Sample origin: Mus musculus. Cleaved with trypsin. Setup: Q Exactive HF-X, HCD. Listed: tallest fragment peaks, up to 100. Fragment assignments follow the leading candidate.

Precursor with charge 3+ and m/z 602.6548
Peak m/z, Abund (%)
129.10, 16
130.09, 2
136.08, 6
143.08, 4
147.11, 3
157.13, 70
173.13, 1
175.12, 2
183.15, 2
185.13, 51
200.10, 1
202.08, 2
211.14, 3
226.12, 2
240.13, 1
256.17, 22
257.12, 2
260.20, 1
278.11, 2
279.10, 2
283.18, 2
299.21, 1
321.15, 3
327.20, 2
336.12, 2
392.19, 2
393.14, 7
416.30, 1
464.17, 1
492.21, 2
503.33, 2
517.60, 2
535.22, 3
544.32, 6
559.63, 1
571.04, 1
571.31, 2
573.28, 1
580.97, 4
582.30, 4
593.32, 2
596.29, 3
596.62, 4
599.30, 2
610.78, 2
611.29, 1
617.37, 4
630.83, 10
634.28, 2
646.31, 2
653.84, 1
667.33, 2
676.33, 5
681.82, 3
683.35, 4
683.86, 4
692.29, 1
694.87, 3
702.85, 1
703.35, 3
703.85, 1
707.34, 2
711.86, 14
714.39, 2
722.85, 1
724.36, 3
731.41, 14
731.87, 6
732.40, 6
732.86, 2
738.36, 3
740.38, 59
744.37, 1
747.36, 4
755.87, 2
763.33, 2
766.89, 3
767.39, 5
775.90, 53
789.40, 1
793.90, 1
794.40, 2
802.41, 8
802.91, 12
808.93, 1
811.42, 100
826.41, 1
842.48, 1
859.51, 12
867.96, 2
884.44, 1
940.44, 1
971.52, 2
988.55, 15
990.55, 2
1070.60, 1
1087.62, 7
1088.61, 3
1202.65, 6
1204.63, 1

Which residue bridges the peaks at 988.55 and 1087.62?
Taking the difference yields 99.07, in agreement with valine (V), residue mass 99.07.

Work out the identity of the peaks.
ion	m/z
y1	147.11
y2	260.20
y3	416.30
y4	503.33
y5	617.37
y6	731.41
y7	859.51
y8	988.55
y9	1087.62
y9²⁺	544.32
y10	1202.65
y11²⁺	683.35
y12²⁺	711.86
y13²⁺	740.38
y14²⁺	775.90
y14³⁺	517.60
y15²⁺	811.42
y16²⁺	867.96
b2	185.13
b3	256.17
b4	327.20
y1-H2O	129.10
y1-NH3	130.09
y6-NH3	714.39
y7-NH3	842.48
y8-NH3	971.52
y9-NH3	1070.60
y10-NH3²⁺	593.32
y12-NH3²⁺	703.35
y13-NH3²⁺	731.87
y14-H2O²⁺	766.89
y14-NH3²⁺	767.39
y15-H2O²⁺	802.41
y15-NH3²⁺	802.91
a2	157.13
a4	299.21
internal-AA	143.08
internal-AAG	200.10
internal-NS	202.08
internal-AAGG	257.12
internal-GGY	278.11
internal-YD	279.10
internal-GYD	336.12
internal-GGYD	393.14
immonium Y	136.08

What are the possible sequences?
{"ALAAGGYDVEKNNSRIK": "confident"}